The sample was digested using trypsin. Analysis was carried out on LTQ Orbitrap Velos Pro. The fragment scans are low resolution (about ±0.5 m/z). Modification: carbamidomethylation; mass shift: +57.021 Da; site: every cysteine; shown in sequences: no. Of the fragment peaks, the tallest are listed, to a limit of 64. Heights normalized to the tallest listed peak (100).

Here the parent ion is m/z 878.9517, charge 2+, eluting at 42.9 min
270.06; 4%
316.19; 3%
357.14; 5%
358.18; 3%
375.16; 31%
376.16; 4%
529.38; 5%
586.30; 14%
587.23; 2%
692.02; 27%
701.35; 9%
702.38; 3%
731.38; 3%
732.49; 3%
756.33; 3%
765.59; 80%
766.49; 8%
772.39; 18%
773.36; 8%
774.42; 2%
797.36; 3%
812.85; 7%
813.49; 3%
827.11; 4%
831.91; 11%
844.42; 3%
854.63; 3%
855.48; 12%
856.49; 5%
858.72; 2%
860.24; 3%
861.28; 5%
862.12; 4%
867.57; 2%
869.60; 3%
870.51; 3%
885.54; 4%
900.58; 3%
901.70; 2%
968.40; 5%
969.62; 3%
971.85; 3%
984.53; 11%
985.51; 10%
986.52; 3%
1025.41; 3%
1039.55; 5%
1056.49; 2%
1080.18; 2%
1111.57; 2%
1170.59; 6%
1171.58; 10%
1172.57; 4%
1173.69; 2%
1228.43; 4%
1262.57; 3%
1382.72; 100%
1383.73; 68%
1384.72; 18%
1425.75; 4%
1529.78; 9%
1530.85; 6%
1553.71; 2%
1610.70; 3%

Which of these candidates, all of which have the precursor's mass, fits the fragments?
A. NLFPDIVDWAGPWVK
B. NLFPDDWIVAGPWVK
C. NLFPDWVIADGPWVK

Best fit: C

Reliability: 99%
Ion assignments: {"b3-H2O": 357.14, "b3": 375.16, "b3 isotope": 376.16, "y4": 529.38, "y5": 586.30, "b5": 587.23, "y12^2+": 692.02, "y6": 701.35, "y6 isotope": 702.38, "b6-NH3": 756.33, "y13^2+": 765.59, "y7": 772.39, "b6": 773.36, "b6 isotope": 774.42, "a7": 844.42, "b7-NH3": 855.48, "b7-NH3 isotope": 856.49, "y8-H2O": 867.57, "y8": 885.54, "b8-NH3": 968.40, "y9": 984.53, "b9-NH3": 1039.55, "b9": 1056.49, "y10": 1170.59, "b10": 1171.58, "b10 isotope": 1172.57, "y12": 1382.72, "y12 isotope": 1383.73, "y13": 1529.78, "y13 isotope": 1530.85, "b14": 1610.70}